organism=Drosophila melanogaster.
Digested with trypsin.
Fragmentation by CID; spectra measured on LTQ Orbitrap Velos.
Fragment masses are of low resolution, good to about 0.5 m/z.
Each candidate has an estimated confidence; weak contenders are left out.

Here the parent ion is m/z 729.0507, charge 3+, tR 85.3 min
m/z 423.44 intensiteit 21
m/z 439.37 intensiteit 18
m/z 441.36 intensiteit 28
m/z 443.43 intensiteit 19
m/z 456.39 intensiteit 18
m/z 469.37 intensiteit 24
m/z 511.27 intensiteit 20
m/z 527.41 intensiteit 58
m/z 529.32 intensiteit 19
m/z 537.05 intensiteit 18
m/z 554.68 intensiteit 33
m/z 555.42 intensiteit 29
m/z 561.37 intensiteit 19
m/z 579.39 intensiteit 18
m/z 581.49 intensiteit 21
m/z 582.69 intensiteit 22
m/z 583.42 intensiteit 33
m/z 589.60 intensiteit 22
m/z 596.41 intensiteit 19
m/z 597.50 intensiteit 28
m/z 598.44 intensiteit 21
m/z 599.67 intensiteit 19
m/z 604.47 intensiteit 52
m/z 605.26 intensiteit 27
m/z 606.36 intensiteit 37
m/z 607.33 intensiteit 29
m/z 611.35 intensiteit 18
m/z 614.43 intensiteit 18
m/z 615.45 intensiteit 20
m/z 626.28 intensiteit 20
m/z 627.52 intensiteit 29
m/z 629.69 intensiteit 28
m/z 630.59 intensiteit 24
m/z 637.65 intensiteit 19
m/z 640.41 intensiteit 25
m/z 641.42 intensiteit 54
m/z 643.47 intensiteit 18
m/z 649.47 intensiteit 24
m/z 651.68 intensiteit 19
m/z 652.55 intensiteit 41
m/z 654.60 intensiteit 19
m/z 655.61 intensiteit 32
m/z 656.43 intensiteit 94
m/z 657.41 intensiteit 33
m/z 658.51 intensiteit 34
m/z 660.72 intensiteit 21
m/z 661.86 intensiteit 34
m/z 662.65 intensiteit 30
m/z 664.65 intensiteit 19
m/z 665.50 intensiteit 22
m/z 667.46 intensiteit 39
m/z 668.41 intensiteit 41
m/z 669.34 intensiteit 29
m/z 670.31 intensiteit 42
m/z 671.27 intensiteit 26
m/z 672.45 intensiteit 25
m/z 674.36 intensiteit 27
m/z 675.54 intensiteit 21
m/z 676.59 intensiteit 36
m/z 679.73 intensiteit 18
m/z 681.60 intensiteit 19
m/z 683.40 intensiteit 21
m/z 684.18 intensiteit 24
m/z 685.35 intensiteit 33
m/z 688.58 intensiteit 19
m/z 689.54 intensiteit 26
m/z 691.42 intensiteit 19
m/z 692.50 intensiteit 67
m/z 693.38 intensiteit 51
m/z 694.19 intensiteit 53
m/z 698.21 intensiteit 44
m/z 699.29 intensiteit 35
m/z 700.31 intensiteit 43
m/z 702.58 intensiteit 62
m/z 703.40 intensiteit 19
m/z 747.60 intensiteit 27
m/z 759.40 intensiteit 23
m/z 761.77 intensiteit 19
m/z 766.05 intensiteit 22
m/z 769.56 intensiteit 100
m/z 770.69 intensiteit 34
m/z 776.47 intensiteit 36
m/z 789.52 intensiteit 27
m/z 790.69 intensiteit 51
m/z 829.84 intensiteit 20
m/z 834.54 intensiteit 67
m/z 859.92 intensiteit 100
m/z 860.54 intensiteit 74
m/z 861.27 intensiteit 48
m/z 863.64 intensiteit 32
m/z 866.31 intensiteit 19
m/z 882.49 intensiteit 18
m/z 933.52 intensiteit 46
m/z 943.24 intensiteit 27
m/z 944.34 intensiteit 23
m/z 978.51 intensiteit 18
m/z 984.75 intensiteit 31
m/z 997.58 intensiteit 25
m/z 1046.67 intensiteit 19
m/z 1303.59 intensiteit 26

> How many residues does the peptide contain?
Residue count: 20.

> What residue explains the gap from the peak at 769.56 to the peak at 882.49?
It works out to 112.93, which fits leucine or isoleucine (L/I) (residue mass 113.08).

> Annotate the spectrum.
527.41 -> y(5) | 656.43 -> y(6) | 769.56 -> y(7) | 882.49 -> y(8) | 997.58 -> y(9) | 604.47 -> y(11)++ | 661.86 -> y(12)++ | 790.69 -> y(15)++ | 606.36 -> b(5) | 776.47 -> b(7) | 978.51 -> b(9) | 1303.59 -> b(12) | 652.55 -> b(12)++ | 984.75 -> b(18)++ | 759.40 -> b(7)-NH3 | 643.47 -> b(12)-H2O++ | 657.41 -> y(6) M+1 | 770.69 -> y(7) M+1

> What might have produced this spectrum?
AENQYGLSDPLDIIEPIVAK - very high

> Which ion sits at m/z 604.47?
For m/z 604.47, the assignment is y(11)++: the last 11 residues (PLDIIEPIVAK), charge 2+.